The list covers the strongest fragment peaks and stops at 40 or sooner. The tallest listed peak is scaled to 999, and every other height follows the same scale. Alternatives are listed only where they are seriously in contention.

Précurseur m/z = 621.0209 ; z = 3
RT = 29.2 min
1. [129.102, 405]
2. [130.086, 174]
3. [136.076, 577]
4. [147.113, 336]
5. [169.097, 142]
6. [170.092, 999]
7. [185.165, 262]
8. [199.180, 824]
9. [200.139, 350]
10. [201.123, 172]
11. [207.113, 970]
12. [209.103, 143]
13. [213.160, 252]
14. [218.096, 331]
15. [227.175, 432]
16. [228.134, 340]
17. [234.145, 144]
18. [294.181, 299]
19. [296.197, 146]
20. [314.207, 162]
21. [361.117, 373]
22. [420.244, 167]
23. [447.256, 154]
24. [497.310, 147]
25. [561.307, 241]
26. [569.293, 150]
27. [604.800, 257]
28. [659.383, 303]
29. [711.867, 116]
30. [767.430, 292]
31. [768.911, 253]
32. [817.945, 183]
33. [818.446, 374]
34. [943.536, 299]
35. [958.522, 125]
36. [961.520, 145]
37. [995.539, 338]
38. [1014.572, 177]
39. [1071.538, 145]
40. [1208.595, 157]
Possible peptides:
#1 IIVLTIHEDKEYLFK [90%]
PTMs: none
Monoisotopic mass: 1860.0397 Da
Precursor mass error: +0.6 ppm
Cleavages seen: 6 of 14
Taxon: Acetivibrio thermocellus
Order taken from the database: V3-L4, T5-I6, E8-L13
Matched peaks: 129.10: y1-H2O | 130.09: y1-NH3 | 136.08: immonium Y | 147.11: y1 | 199.18: a2 | 227.18: b2 | 294.18: y2 | 296.20: internal-VLT-H2O | 314.21: internal-VLT | 604.80: y9²⁺ | 711.87: y11²⁺ | 817.95: y13²⁺ | 1071.54: y8 | 1208.60: y9

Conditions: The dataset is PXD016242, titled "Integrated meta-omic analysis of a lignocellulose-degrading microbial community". Sample conditions: organism: SEM1b microbial consortium (Ruminiclostridium thermocellum, Coprothermobacter proteolyticus, Methanothermobacter thermautotrophicus and others); material: cells from culture; medium: spruce cellulose medium; time: 13 h. Proteolysis was carried out with trypsin. Fragmentation was carried out by HCD, with Q Exactive as the instrument.